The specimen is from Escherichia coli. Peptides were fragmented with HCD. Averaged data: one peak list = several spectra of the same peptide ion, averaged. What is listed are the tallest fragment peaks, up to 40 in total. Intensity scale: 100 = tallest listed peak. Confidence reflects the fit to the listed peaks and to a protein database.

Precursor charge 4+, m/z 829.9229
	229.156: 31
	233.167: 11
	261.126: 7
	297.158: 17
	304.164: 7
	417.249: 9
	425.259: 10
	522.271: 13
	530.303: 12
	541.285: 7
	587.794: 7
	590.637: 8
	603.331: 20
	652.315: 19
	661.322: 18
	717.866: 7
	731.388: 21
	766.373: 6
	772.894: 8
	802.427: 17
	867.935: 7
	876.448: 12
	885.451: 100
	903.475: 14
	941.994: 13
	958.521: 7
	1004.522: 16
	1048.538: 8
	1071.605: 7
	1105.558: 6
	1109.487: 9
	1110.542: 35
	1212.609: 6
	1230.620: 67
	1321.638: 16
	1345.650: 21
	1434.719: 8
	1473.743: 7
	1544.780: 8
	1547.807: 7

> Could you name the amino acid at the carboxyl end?
Residue: arginine (R).

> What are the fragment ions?
304.164: y2 +ER
417.249: y3 +I
603.331: y4 +W
731.388: y5 +Q
802.427: y6 +A
903.475: y7 +T
1004.522: y8 +T
1230.620: y10 +PE
1345.650: y11 +D
1473.743: y12 +K
1544.780: y13 +A
772.894: y13++
885.451: y15++ +PQ
590.637: y15+++
941.994: y16++ +L
876.448: b7
1048.538: b9 +TA
1105.558: b10 +G
1321.638: b12 +SE
661.322: b12++
1434.719: b13 +L
717.866: b13++
1547.807: b14 +L
1212.609: y10-H2O
587.794: b11-H2O++
652.315: b12-H2O++
297.158: int PQA
425.259: int PQAK

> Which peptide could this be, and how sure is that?
VLYEKQDTAGSELLPQAKDPETTAQWIER - 99%

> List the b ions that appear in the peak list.
b7, b9, b10, b12, b13 and b14.

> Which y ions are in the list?
y2, y3, y4, y5, y6, y7, y8, y10, y11, y12, y13, y15 and y16.

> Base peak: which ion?
For m/z 885.451, the assignment is y15++: the last 15 residues (PQAKDPETTAQWIER), charge 2+.

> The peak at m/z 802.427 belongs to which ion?
The peak at m/z 802.427 comes from y6, that is, the last 6 residues (AQWIER), charge 1+.